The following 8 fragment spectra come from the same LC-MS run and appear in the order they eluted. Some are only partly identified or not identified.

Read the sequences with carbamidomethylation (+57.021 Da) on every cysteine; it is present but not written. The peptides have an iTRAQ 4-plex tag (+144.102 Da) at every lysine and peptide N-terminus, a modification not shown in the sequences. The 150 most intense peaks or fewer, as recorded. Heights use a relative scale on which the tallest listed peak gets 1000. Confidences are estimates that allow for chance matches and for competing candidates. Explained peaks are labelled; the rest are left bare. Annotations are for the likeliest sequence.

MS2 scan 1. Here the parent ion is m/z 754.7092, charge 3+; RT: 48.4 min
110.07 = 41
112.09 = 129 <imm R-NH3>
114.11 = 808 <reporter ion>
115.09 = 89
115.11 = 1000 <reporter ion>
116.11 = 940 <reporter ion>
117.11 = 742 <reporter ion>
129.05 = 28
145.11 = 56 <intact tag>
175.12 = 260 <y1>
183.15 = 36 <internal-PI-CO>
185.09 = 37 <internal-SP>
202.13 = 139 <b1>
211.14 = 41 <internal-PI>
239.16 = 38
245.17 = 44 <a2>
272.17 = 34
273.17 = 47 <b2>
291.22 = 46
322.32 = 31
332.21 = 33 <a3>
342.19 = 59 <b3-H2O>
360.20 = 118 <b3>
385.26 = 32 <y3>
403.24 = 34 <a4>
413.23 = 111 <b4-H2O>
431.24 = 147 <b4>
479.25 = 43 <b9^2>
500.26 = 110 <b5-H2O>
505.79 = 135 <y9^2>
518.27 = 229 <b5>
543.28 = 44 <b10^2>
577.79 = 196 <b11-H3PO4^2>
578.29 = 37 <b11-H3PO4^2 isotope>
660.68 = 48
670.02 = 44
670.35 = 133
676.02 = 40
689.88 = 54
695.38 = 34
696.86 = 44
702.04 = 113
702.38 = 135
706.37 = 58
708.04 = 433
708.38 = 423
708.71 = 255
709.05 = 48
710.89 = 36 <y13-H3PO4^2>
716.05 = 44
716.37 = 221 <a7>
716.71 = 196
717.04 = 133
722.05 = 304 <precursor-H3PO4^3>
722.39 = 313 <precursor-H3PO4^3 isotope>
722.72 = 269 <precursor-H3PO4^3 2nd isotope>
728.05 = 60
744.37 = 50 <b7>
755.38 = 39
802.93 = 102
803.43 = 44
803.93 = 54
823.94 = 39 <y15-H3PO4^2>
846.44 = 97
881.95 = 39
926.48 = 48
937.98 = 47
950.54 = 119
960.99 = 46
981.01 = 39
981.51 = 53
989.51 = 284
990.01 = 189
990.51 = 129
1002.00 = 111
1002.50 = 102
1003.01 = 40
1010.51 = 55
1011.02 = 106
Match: GASASPQ(deam)GRQS(ph)PSPSTRPIR
Confidence in the match: high, 90%
PTMs: deamidation on Q7 and phosphorylation on S11; Protein: Serine/arginine repetitive matrix protein 1 (Srrm1, Q52KI8)

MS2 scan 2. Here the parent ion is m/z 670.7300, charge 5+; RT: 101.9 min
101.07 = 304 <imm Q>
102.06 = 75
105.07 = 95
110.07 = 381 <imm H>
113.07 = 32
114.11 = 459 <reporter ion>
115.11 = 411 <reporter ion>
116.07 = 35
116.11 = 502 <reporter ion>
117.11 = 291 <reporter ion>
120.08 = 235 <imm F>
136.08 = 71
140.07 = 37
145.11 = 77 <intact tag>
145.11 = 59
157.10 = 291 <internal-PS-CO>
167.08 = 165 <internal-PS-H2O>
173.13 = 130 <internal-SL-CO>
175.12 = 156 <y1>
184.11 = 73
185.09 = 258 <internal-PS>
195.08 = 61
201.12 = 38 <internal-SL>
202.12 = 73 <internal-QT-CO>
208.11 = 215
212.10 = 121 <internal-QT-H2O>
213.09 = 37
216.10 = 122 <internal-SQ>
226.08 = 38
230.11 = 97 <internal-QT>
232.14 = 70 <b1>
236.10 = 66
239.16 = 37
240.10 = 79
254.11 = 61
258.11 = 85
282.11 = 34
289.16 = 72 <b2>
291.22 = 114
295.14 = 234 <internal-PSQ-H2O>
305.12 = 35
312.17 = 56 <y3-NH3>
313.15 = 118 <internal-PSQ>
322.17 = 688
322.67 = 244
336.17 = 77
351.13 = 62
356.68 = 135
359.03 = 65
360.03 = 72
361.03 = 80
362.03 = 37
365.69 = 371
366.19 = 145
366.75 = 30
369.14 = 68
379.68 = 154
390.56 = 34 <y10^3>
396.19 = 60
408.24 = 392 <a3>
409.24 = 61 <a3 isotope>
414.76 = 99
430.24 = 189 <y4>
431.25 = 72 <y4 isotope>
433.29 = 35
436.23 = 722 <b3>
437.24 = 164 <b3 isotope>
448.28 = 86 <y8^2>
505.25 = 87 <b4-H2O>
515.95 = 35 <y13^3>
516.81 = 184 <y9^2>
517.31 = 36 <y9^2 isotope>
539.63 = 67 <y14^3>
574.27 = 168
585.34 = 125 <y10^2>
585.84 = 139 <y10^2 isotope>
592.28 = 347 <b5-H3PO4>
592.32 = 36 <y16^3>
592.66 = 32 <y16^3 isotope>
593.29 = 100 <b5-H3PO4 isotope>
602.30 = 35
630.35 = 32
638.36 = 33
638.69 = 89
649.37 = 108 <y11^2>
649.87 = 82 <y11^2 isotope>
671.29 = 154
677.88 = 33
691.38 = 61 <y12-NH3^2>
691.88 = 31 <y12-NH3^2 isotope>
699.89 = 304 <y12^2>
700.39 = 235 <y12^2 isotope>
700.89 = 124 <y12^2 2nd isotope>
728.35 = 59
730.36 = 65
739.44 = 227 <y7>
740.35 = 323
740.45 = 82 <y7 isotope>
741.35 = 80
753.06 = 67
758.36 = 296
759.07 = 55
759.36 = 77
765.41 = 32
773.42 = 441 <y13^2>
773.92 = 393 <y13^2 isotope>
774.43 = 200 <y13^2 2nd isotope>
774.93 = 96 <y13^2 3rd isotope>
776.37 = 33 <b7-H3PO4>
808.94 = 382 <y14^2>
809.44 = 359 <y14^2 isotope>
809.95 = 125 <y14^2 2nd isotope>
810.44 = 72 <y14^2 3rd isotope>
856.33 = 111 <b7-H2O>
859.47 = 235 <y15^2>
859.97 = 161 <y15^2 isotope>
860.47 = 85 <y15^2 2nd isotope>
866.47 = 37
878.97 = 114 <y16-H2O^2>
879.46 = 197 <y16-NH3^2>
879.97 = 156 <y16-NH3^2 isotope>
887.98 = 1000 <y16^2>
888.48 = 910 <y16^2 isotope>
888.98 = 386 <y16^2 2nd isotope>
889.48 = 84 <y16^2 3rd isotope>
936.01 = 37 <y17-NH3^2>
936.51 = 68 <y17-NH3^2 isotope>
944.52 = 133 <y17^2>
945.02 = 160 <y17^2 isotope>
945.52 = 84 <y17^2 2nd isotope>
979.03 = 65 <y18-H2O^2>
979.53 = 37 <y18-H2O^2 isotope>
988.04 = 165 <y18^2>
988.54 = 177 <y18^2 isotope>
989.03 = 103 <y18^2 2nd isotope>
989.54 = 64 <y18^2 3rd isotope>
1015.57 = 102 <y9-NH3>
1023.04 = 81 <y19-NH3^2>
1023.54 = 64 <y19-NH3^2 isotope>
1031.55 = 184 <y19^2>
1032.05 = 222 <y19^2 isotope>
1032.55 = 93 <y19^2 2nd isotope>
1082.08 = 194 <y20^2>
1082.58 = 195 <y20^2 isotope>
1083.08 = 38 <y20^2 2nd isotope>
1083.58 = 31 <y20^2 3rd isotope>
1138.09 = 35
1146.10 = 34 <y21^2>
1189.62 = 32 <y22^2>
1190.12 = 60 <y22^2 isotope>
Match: SGFSS(ph)PSPSQTSSLGTAFTQHHRPVITGPR selected as M+1
Confidence in the match: moderate, 70%
Other candidates: SGFS(ph)SPSPSQTSSLGTAFTQHHRPVITGPR selected as M+1 - very low, 20%; SGFSSPS(ph)PSQTSSLGTAFTQHHRPVITGPR selected as M+1 - very low, 5%
These differ only in where the modification sits.
Protein: Nuclear factor 1 A-type (Nfia, Q02780)

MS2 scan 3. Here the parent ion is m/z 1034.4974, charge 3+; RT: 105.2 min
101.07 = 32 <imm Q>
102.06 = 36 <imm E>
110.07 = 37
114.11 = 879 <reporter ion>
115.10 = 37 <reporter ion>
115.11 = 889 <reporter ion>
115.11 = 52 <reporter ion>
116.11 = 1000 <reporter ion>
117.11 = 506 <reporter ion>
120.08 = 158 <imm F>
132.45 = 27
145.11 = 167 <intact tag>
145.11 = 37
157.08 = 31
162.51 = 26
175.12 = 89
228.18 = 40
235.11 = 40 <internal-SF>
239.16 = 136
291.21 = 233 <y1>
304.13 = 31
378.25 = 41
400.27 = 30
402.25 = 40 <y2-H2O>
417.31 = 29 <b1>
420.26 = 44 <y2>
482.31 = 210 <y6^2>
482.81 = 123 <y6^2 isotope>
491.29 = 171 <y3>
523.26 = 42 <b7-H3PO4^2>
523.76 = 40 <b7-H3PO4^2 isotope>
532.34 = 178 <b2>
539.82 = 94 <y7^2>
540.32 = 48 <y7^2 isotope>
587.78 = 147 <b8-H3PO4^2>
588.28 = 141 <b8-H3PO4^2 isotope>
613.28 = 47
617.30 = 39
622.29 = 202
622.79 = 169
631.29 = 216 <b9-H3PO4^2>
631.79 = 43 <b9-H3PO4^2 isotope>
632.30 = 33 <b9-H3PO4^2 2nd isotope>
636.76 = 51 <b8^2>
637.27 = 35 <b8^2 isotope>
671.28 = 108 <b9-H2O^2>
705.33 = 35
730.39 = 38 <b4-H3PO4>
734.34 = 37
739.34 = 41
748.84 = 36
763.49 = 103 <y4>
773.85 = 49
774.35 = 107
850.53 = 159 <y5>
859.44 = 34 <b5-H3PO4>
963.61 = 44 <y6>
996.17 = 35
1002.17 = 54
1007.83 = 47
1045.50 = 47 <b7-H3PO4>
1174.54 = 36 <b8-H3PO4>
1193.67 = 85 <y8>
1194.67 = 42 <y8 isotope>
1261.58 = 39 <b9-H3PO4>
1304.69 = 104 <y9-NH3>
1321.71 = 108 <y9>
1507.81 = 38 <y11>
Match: KDS(ph)EEGEESFSSVQDDLSKAEK selected as M+1
Confidence in the match: very high, 99%
PTMs: phosphorylation on S3; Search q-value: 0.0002; Protein: Replication factor C subunit 1 (Rfc1, P35601)

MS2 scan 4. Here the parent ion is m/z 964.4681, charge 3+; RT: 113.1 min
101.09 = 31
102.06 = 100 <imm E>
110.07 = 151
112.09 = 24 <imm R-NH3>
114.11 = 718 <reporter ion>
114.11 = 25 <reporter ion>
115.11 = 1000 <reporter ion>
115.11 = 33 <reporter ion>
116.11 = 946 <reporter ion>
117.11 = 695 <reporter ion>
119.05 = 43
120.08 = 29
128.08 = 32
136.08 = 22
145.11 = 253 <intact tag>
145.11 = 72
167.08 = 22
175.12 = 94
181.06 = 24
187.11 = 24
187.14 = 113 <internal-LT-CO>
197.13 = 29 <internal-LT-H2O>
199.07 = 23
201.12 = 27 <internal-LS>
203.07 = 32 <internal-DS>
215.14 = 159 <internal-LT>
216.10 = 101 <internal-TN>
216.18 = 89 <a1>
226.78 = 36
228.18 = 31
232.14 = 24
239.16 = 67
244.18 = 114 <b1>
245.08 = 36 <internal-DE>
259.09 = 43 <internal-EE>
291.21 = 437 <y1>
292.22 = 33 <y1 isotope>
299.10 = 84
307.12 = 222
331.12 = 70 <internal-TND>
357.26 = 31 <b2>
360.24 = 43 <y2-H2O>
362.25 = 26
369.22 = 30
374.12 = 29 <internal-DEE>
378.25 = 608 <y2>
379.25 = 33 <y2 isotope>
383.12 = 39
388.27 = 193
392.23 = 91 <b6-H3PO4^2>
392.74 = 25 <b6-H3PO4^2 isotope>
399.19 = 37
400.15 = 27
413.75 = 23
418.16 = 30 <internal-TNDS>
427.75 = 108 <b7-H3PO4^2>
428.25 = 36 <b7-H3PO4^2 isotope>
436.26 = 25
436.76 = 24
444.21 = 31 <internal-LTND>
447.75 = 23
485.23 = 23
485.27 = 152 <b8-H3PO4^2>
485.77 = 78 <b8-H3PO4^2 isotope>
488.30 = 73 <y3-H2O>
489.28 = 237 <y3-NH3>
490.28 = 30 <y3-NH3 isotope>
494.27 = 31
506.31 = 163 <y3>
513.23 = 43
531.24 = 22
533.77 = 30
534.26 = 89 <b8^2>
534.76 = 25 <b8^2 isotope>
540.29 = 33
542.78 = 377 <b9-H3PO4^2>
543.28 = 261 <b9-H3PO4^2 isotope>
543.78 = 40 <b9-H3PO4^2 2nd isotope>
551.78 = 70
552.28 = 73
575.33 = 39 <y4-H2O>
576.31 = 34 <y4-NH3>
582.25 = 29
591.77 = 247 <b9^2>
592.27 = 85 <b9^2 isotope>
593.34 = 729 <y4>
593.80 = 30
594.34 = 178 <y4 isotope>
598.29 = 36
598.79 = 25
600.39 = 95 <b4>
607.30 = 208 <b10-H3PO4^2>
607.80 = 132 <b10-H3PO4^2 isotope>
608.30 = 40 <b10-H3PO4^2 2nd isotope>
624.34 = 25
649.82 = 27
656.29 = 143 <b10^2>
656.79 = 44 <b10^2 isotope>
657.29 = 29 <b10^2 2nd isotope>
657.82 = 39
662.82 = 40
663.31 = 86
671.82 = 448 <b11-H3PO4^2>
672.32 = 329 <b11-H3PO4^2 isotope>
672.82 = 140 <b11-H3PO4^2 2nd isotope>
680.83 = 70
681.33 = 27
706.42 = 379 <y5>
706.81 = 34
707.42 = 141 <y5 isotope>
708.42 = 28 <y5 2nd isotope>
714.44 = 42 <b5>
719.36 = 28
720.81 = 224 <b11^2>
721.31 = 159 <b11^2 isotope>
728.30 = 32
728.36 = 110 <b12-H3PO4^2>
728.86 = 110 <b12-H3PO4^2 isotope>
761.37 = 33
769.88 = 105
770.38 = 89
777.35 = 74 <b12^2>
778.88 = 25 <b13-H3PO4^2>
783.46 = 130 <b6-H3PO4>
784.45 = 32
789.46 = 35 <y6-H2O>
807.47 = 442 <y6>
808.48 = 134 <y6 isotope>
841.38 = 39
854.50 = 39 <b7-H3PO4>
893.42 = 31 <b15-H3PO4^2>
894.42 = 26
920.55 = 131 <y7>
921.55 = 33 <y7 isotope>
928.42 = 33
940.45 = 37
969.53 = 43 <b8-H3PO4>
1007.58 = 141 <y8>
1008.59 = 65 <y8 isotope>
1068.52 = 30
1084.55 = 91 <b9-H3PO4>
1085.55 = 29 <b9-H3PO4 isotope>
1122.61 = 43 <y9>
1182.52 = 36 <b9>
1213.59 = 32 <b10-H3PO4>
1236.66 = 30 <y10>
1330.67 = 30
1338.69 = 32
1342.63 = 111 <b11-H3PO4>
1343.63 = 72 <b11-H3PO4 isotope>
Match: VLSRNS(ph)ADDEELTNDSLTLSQSK selected as M+1
Confidence in the match: very high, 98%
PTMs: phosphorylation on S6; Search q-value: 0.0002; Protein: PHD finger protein 14 (Phf14, Q9D4H9)

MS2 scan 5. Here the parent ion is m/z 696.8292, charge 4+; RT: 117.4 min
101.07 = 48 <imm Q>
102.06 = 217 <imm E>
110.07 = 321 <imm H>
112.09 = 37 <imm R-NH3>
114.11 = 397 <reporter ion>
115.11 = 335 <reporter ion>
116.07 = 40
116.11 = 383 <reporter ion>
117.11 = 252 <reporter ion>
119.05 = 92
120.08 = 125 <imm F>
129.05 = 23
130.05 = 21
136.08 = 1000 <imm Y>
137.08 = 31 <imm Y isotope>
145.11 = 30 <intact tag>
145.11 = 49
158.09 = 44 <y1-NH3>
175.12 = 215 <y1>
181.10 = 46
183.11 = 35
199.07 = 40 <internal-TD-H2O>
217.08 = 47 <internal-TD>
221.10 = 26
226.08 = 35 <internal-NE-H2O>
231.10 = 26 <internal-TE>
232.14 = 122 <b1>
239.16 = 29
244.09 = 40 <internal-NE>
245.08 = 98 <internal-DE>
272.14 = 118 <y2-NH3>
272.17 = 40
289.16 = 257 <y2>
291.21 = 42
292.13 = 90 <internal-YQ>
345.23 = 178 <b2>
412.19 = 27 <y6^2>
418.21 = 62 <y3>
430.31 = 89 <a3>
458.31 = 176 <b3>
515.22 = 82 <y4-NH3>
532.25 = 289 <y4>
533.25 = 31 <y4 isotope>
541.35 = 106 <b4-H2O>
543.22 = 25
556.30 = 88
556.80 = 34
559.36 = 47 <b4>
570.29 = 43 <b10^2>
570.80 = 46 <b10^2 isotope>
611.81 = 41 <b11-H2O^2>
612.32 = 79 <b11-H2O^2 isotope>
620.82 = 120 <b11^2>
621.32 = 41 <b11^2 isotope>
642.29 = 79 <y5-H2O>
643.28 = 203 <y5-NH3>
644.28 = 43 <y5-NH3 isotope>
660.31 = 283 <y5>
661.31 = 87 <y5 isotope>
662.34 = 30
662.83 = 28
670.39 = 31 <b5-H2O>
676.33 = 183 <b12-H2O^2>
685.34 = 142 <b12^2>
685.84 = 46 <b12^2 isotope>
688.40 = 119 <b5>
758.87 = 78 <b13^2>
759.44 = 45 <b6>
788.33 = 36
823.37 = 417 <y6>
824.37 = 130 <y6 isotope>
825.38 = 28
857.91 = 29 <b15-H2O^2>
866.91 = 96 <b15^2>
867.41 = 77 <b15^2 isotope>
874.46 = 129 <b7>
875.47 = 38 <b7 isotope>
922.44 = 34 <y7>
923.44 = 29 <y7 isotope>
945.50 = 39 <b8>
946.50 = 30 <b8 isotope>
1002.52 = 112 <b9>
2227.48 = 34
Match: SLLTEADAGHTEFTDEVYQNENR selected as M+1
Confidence in the match: very high, 99%
PTMs: only the fixed ones; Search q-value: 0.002; Protein: Myoferlin (Myof, Q69ZN7)

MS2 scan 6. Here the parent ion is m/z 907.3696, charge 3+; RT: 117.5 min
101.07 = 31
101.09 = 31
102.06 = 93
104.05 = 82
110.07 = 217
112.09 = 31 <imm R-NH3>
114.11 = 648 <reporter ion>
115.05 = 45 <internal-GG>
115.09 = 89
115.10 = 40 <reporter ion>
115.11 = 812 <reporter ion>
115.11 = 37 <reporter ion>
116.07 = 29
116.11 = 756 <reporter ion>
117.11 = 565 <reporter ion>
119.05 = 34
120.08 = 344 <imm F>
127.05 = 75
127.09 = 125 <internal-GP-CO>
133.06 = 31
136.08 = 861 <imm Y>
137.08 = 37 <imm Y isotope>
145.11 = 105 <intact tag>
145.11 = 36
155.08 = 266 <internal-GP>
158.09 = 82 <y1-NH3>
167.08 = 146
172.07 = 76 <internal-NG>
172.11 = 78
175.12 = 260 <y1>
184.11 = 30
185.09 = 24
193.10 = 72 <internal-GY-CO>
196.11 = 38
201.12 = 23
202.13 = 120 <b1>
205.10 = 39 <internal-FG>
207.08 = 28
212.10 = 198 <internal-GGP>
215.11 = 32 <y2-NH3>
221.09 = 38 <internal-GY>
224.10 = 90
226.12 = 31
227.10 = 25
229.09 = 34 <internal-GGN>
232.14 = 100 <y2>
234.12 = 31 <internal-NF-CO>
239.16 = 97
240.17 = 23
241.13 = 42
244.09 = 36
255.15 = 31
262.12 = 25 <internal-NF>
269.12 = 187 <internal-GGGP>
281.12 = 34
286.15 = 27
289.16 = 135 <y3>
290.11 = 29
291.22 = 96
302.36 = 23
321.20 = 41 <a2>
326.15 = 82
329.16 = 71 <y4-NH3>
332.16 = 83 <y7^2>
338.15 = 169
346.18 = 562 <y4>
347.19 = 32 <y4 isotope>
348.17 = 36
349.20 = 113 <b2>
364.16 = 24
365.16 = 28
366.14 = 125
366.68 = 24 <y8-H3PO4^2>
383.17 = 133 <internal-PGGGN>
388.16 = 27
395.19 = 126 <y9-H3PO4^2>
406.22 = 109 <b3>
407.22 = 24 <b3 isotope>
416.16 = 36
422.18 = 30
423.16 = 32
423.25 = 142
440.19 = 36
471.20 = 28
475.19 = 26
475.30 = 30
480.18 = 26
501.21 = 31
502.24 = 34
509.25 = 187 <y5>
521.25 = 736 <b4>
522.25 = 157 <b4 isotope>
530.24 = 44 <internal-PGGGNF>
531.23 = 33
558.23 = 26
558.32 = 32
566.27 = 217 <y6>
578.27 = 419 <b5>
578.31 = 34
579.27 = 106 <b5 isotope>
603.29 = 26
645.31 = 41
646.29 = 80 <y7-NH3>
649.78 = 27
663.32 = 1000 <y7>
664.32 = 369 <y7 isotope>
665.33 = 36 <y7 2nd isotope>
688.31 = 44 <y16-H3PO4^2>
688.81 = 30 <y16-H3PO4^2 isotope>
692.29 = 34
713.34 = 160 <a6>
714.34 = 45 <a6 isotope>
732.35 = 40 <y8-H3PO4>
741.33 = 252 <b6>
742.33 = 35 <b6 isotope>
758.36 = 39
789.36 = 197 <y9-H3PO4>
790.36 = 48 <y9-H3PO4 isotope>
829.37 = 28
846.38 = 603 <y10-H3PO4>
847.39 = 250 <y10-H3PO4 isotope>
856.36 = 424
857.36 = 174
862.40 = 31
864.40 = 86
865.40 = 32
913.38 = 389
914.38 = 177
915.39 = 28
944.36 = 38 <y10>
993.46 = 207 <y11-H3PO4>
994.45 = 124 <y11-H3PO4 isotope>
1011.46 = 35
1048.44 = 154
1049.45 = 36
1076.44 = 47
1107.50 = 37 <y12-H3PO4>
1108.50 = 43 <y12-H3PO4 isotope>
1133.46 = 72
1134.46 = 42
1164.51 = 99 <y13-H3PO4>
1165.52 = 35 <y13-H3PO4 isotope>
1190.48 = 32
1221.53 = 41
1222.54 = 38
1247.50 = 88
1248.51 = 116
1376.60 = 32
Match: GFGDGYNGYGGGPGGGNFGGS(ph)PGYGGGR selected as M+1
Confidence in the match: very high, 98%
PTMs: phosphorylation on S21; Protein: Heterogeneous nuclear ribonucleoproteins A2/B1 (Hnrnpa2b1, O88569)

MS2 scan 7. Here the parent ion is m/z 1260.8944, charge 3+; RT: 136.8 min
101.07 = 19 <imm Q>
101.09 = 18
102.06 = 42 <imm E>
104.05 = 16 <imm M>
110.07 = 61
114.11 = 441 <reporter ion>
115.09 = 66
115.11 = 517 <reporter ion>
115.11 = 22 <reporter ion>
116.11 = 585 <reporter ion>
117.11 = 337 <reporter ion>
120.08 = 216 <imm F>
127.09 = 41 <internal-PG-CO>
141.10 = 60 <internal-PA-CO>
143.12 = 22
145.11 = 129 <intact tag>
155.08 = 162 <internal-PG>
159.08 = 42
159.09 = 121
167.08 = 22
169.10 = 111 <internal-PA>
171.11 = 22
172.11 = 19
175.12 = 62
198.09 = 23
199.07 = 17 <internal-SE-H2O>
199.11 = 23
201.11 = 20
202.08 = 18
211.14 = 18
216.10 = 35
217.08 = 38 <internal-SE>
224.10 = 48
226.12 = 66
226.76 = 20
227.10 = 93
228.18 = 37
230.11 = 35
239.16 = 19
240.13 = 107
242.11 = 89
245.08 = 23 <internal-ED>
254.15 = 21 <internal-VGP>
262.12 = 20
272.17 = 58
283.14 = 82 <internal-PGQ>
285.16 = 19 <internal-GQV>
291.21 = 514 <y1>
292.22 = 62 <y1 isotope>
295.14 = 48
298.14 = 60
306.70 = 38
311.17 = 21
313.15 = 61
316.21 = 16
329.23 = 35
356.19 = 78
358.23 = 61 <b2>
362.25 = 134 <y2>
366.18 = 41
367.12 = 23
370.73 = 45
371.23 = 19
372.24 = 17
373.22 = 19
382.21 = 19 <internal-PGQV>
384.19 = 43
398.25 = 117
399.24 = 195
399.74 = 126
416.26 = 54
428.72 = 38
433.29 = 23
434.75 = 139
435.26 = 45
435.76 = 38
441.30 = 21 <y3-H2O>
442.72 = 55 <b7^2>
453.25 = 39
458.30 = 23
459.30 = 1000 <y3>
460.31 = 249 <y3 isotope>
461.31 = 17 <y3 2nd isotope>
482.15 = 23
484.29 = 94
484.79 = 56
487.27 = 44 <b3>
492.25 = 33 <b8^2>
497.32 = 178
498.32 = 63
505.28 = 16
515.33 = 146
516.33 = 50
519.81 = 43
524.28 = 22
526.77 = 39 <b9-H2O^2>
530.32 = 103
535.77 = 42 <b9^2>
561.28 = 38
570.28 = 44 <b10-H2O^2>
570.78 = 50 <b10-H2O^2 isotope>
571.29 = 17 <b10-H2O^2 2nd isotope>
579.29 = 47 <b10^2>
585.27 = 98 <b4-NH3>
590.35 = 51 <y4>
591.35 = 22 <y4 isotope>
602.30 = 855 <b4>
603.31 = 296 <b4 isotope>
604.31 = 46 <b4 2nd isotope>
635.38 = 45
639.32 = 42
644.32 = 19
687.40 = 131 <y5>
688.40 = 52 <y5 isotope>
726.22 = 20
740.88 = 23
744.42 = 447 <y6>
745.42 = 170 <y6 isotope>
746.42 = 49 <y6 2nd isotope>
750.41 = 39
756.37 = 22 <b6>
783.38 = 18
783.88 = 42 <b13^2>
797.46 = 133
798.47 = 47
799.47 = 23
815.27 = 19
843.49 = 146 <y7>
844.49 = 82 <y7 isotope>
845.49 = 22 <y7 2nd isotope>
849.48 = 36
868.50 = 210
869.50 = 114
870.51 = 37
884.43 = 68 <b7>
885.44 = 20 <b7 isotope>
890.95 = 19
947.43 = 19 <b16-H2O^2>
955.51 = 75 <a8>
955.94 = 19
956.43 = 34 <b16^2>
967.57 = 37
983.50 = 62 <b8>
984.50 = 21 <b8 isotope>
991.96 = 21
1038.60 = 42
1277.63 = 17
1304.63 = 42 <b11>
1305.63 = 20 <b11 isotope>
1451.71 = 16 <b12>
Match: GREDPGQVSSFFN(deam)SEEAES(ph)GEDEDIVGPMPAK selected as M+1
Confidence in the match: low, 50%
Other candidates: GREDPGQVSSFFNSEEAES(ph)GEDEDIVGPMPAK selected as M+2 - low, 40%
The 1 Da shift has two readings: isotope or deamidation.
Protein: GPALPP motifs-containing protein 1 (Gpalpp1, Q69ZC8)

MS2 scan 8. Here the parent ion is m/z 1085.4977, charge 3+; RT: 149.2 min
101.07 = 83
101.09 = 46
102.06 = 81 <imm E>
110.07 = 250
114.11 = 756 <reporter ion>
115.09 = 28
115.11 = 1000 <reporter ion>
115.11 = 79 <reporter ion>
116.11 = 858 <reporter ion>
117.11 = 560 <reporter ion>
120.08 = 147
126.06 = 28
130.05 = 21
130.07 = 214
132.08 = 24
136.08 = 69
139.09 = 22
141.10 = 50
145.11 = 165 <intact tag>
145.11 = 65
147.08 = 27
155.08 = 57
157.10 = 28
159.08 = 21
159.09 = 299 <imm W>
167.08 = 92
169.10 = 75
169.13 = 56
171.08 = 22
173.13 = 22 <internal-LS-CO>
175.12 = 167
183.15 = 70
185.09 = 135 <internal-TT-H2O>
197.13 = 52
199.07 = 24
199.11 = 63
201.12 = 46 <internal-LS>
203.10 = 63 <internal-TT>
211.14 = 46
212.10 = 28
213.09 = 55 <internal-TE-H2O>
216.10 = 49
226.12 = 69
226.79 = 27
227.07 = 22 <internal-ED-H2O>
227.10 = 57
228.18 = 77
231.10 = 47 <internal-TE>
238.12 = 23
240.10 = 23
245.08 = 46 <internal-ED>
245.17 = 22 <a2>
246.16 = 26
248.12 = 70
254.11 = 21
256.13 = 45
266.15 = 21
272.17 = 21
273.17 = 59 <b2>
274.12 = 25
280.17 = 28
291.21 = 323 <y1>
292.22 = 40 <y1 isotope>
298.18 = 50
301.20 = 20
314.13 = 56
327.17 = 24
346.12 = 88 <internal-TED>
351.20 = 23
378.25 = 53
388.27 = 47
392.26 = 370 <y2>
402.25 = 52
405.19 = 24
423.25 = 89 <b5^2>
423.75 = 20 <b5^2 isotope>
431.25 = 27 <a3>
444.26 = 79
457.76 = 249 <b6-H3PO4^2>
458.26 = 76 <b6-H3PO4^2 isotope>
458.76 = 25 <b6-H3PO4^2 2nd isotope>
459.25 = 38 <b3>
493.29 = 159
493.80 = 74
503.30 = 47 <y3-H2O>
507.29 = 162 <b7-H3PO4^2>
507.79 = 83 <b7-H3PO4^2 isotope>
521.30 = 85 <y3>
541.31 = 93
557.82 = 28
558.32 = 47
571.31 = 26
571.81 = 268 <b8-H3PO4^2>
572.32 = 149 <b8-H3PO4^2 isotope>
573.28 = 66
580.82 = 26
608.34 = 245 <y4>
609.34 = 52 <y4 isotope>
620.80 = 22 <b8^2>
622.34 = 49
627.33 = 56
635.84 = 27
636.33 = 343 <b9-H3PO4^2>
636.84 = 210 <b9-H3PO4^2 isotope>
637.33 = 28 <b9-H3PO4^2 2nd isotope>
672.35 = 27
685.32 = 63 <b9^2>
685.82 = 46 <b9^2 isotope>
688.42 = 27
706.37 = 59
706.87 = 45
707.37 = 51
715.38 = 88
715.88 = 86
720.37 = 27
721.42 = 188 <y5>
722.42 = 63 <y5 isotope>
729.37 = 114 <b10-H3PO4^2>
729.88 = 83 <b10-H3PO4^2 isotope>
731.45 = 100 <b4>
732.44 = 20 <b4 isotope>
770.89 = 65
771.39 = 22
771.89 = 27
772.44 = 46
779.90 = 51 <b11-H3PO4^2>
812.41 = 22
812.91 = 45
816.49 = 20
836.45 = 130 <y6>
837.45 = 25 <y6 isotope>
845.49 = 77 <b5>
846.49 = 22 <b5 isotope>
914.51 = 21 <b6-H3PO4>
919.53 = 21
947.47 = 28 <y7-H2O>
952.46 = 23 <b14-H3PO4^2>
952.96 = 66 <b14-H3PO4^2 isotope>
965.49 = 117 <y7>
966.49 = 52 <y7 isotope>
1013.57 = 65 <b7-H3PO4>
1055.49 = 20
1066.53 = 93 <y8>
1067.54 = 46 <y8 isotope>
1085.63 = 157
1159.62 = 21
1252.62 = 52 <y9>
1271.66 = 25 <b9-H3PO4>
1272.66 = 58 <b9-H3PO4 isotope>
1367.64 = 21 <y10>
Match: GAWKNS(ph)VEEWTTEDWTEDLSETK selected as M+1
Confidence in the match: very high, 99%
PTMs: phosphorylation on S6; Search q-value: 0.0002; Protein: Ubiquitin-associated protein 2 (Ubap2, Q91VX2)

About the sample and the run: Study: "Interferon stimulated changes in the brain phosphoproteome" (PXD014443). organism=Mus musculus. The study asks how type I interferon (IFN-α) changes protein phosphorylation in the brain. Primary mouse microglia and astrocytes were treated with IFN-α for 0, 5, 15 and 30 min, and cerebella of transgenic GIFN39 mice with brain-targeted IFN-α production were compared with wild-type mice. Conditions were multiplexed with isobaric labels, and peptides were split into phospho-enriched and non-phosphorylated populations with HILIC fractionation. Sample details: material: primary astrocytes; extract: singly phosphorylated peptides; fraction: 2. Proteins were subjected to digestion with trypsin. Acquisition instrument: Q Exactive.